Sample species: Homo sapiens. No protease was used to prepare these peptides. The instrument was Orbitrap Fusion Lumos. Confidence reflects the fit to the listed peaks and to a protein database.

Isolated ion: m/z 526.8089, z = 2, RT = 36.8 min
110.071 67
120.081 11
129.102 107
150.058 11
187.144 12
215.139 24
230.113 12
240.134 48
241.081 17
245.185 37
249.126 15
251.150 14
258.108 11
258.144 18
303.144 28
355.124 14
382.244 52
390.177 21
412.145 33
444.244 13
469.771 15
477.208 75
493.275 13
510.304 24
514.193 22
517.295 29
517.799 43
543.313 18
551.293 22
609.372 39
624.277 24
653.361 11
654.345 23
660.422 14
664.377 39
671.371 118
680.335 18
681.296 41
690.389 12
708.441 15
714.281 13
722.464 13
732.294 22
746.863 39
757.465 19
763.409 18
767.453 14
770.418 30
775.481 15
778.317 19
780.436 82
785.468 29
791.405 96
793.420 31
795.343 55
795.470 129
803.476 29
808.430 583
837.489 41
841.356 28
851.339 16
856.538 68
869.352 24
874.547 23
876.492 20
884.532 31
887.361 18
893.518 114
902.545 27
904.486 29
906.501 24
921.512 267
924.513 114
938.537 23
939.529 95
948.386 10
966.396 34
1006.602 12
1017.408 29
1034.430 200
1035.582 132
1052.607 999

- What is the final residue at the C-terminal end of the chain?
  Leucine or isoleucine, i.e. L/I.

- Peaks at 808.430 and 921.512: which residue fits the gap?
  Observed 113.082, residue mass 113.084, matched to leucine or isoleucine (L/I).

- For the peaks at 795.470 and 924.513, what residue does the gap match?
  A gap of 129.043 fits glutamate (E), residue mass 129.043.

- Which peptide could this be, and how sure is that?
  1. KESVVQHLI - 99%

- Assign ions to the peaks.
  1052.607 -> precursor; 808.430 -> b7; 921.512 -> b8; 795.470 -> y7; 671.371 -> b6; 893.518 -> a8; 924.513 -> y8; 791.405 -> b7-NH3; 780.436 -> a7; 110.071 -> immonium H; 382.244 -> y3; 240.134 -> b2-H2O; 517.799 -> precursor-H2O++; 609.372 -> y5; 245.185 -> y2; 904.486 -> b8-NH3; 510.304 -> y4; 906.501 -> y8-H2O; 654.345 -> b6-NH3; 543.313 -> b5; 258.144 -> b2; 708.441 -> y6; 493.275 -> y4-NH3; 444.244 -> b4; 653.361 -> b6-H2O

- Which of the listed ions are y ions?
  y2, y3, y4, y5, y6, y7 and y8.

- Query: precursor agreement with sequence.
  The calculated m/z is 526.8086, so the error is +0.6 ppm.

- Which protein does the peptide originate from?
  Centromere protein N (CENPN, Q96H22), residues 45 to 53.

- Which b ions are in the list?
  b2, b4, b5, b6, b7 and b8.